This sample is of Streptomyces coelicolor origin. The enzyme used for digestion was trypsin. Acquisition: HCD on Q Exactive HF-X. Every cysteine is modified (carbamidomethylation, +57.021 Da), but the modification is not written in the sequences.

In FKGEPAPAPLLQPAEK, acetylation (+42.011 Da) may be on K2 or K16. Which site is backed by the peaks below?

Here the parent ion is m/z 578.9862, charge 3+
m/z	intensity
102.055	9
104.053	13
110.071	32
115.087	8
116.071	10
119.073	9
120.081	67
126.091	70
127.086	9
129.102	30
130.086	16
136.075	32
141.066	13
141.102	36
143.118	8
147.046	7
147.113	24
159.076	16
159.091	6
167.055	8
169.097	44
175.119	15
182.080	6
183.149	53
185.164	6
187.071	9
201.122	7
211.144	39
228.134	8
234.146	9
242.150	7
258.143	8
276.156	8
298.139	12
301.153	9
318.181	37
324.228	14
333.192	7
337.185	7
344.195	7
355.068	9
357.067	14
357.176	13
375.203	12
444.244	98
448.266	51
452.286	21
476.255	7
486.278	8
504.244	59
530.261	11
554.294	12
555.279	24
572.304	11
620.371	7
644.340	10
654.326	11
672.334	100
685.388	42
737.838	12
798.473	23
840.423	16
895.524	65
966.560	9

Modified at K2: FK(+42.01)GEPAPAPLLQPAEK. What is seen for y4 at 444.244, b6 at 672.334 and y8 at 895.524 fits K2 and does not fit K16.

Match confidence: 0.95
Fragment matches: 147.113 [y1], 276.156 [y2], 444.244 [y4], 572.304 [y5], 685.388 [y6], 798.473 [y7], 895.524 [y8], 448.266 [y8(2+)], 966.560 [y9], 318.181 [b2], 375.203 [b3], 504.244 [b4], 301.153 [b5(2+)], 672.334 [b6], 840.423 [b8], 129.102 [y1-H2O], 130.086 [y1-NH3], 258.143 [y2-H2O], 554.294 [y5-H2O], 555.279 [y5-NH3], 654.326 [b6-H2O], 644.340 [a6], 141.102 [int(PA-CO)], 159.076 [int(GE-CO)], 169.097 [int(PA)], 183.149 [int(PL-CO)], 187.071 [int(GE)], 211.144 [int(PL)], 228.134 [int(K(+42.01)G)], 242.150 [int(LQ)], 298.139 [int(EPA)], 324.228 [int(PLL)], 337.185 [int(PAPA)], 357.176 [int(K(+42.01)GE)], 452.286 [int(PLLQ)], 102.055 [imm(E)], 120.081 [imm(F)], 126.091 [imm(K(ac)-NH3)], 143.118 [imm(K(ac))]